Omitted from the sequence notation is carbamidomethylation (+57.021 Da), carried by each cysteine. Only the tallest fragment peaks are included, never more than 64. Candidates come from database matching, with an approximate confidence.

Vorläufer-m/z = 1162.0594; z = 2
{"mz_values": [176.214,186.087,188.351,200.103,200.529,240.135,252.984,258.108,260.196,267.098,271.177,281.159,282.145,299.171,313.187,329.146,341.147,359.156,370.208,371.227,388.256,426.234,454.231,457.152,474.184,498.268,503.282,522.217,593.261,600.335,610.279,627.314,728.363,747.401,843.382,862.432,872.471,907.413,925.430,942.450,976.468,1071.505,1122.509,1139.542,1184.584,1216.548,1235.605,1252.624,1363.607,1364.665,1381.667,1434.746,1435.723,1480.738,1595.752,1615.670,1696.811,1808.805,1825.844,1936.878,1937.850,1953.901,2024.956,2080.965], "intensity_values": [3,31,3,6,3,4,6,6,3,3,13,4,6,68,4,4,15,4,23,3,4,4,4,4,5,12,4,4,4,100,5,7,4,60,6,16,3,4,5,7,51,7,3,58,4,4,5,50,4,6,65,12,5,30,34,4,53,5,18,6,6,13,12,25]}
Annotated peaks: 600.335 -> y5; 299.171 -> b3; 1381.667 -> y11; 747.401 -> y6; 1139.542 -> y9; 1696.811 -> y14; 976.468 -> y8; 1252.624 -> y10; 1595.752 -> y13; 186.087 -> b2; 1480.738 -> y12; 370.208 -> b4; 1825.844 -> y15; 862.432 -> y7; 341.147 -> PDQ internal; 271.177 -> a3; 1953.901 -> y16; 498.268 -> b5; 2024.956 -> y17; 942.450 -> b9; 627.314 -> b6; 1071.505 -> b10; 282.145 -> b3-NH3; 1936.878 -> y16-NH3; 258.108 -> QE internal; 843.382 -> b8; 200.103 -> AQ internal; 1235.605 -> y10-NH3; 474.184 -> QETD internal; 925.430 -> b9-NH3; 1808.805 -> y15-NH3; 610.279 -> b6-NH3; 359.156 -> QET internal; 1184.584 -> b11; 728.363 -> b7; 454.231 -> PDQI internal; 329.146 -> AQE internal; 313.187 -> LAQ internal; 388.256 -> y3; 503.282 -> y4; 281.159 -> b3-H2O; 1122.509 -> y9-NH3; 260.196 -> y2; 371.227 -> y3-NH3
Best match: NALAQETDVELYNDFPDQIK [0.99]
Mods: none | Chemical formula: C102H155N25O37 | Theoretical neutral mass: 2322.1016 Da | Precursor error: +1.2 ppm | Share of listed intensity explained: 88% | Bond coverage: 17 of 19 | Species: Nematostella vectensis | Precursor neutral mass: 2322.104 Da | Order taken from the database: N1-A2, I19-K20

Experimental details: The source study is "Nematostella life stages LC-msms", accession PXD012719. Taxonomy: Nematostella vectensis. Digested with trypsin. Measurements were performed with Q Exactive as the instrument. These are deconvoluted peaks, so an ion of higher charge, the precursor included, can appear at its 1+ m/z.